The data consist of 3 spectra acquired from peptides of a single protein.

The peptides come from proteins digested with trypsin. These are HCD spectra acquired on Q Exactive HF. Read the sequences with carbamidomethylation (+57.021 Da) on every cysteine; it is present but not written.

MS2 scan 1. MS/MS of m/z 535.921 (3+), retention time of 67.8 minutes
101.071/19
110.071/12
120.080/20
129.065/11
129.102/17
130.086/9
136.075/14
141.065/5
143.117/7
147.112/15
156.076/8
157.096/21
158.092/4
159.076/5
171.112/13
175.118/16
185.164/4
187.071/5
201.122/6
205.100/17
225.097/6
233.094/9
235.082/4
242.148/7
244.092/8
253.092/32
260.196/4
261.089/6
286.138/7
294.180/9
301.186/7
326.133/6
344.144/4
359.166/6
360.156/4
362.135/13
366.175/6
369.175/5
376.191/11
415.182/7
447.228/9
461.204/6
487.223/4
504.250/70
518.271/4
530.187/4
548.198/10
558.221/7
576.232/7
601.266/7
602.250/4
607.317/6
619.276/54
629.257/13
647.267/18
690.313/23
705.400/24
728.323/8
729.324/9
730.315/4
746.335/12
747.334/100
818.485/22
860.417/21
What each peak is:
747.334,y8
504.250,y5
619.276,y6
690.313,y7
860.417,y9
101.071,GA-CO internal
647.267,b6
205.100,a2
175.118,y1
629.257,b6-H2O
362.135,b3
171.112,AV internal
746.335,b7
376.191,y3
129.065,GA internal
233.094,b2
729.324,y8-H2O
447.228,y4
728.323,b7-H2O
244.092,GAD internal
242.148,IGA internal
558.221,b5-H2O
415.182,EVDA internal
143.117,AV-CO internal
601.266,y6-H2O
576.232,b5
286.138,VDA internal
261.089,ME internal
359.166,y3-NH3
326.133,EVD-H2O internal
461.204,b4
159.076,DA-CO internal
187.071,DA internal
487.223,y5-NH3
602.250,y6-NH3
158.092,y1-NH3
344.144,EVD internal
360.156,MEV internal
Interpretation: TMEVDAVIGADGANSR
P(correct): 0.99
Close rivals: none in contention

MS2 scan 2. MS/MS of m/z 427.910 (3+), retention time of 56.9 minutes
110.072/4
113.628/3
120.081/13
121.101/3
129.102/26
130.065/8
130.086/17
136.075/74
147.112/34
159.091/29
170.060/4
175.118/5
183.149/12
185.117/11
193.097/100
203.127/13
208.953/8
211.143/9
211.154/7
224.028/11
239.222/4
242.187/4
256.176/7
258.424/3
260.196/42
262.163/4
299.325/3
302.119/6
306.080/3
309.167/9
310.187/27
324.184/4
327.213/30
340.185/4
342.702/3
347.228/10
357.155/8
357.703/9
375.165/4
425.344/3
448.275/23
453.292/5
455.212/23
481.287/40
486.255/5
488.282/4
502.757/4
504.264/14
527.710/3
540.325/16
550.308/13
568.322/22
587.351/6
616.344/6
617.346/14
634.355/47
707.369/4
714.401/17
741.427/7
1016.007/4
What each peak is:
260.196,y2
481.287,b5
147.112,y1
327.213,b3
310.187,b3-NH3
129.102,y1-H2O
455.212,PLED internal
568.322,b6
714.401,y6
130.086,y1-NH3
540.325,a6
504.264,y4
617.346,y5
550.308,b6-H2O
120.081,b2-NH3++
357.703,y6++
256.176,b2
453.292,a5
486.255,y4-H2O
242.187,y2-H2O
340.185,PLE internal
324.184,b7-H2O++
502.757,b10-H2O++
Interpretation: RVAPGSPLEDIK
P(correct): 0.99
Close rivals: none in contention

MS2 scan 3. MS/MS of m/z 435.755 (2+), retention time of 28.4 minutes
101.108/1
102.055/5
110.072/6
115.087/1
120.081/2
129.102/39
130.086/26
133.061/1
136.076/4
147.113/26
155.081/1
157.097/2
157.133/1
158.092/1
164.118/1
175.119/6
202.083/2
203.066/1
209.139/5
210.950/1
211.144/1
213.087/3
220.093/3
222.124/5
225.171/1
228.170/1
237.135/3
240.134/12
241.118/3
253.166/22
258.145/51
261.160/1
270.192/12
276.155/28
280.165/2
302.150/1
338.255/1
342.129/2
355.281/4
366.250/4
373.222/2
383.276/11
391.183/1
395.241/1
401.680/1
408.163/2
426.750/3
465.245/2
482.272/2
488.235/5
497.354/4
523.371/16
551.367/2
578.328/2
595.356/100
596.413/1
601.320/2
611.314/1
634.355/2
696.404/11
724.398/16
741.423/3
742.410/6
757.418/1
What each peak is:
595.356,b5
258.145,y2-H2O
129.102,y1-H2O
276.155,y2
147.113,y1
130.086,y1-NH3
253.166,b2-NH3
724.398,b6
270.192,b2
696.404,a6
383.276,b3
102.055,imm(E)
488.235,y4
366.250,b3-NH3
355.281,a3
426.750,parent-H2O++
213.087,PD internal
601.320,y5
342.129,PDE internal
482.272,RIPD internal
578.328,b5-NH3
757.418,y6
391.183,y3
211.144,IP internal
101.108,imm(K)
Interpretation: IRIPDEK
P(correct): 0.99
Close rivals: none in contention

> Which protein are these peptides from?
Geranylgeranyl diphosphate reductase, chloroplastic (CHLP, Q9CA67, Arabidopsis thaliana).

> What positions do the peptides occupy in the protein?
TMEVDAVIGADGANSR (202-217), IRIPDEK (237-243), RVAPGSPLEDIK (432-443).

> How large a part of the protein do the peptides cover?
35 of 467 residues, which is 7%.